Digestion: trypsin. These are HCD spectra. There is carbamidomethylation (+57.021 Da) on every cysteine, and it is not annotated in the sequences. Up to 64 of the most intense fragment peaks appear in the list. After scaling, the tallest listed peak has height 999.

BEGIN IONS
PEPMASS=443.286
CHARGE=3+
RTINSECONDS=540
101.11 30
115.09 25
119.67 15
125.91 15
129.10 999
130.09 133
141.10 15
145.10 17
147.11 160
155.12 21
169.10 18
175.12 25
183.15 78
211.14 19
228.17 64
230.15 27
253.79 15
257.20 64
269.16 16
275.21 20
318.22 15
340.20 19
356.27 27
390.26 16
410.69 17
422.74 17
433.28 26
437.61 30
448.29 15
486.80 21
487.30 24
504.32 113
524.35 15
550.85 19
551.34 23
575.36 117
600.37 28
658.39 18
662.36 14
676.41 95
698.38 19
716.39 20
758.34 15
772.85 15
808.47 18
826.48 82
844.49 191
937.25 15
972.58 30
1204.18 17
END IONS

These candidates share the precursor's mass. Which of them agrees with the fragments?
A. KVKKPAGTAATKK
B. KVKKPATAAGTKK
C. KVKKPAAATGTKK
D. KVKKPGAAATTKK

B - KVKKPATAAGTKK. b and y ions with a match: 11 for A, 15 for B, 13 for C and 10 for D.

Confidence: high
Marked peaks: 101.11 -> a1 | 129.10 -> y1-H2O | 130.09 -> y1-NH3 | 141.10 -> internal PA-CO | 147.11 -> y1 | 169.10 -> internal PA | 211.14 -> b2-NH3 | 228.17 -> b2 | 230.15 -> internal TK | 257.20 -> y2-H2O | 275.21 -> y2 | 318.22 -> b6-NH3++ | 356.27 -> b3 | 422.74 -> y9++ | 433.28 -> y4 | 437.61 -> precursor-NH3+++ | 448.29 -> b9++ | 486.80 -> y10++ | 487.30 -> y10++ M+1 | 504.32 -> y5 | 550.85 -> y11++ | 575.36 -> y6 | 600.37 -> y12++ | 658.39 -> y7-H2O | 676.41 -> y7 | 826.48 -> y9-H2O | 844.49 -> y9 | 972.58 -> y10